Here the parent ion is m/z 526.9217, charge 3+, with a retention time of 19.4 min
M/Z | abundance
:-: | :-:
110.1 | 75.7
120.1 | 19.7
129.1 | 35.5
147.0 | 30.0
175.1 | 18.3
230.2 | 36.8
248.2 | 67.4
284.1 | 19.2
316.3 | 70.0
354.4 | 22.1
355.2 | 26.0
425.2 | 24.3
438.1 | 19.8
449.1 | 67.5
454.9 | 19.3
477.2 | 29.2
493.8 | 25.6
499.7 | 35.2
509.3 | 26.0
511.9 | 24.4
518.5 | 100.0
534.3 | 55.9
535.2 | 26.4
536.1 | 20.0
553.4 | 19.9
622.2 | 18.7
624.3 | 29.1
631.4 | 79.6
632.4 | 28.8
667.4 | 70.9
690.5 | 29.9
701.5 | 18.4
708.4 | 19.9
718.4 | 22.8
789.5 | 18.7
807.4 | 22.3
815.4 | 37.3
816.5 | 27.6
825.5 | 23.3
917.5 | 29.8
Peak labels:
175.1,y1 +R
477.2,y5
534.3,y6 +G
631.4,y7 +P
316.3,y7^2
718.4,y8 +S
815.4,y9 +P
667.4,b7
535.2,y6 M+1
632.4,y7 M+1
Possible peptides: {"APQEPSGPPSPGGGTSR": "strong"}
Modifications: none; Calculated mass: 1577.7434 Da; Error: -0.1 ppm; Share of listed intensity explained: 32%; Bonds covered: 7 of 16; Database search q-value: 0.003; Protein match: Proteophosphoglycan ppg4, related (TGME49_224540, S8F0G0); Residues: 2841-2857; Order not shown by the fragments: A1-G7, G13-S16

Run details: The biological material was derived from Toxoplasma gondii. Peptides were produced with trypsin as the protease. The data come from Orbitrap Eclipse. Fragment masses are of low resolution, good to about 0.5 m/z.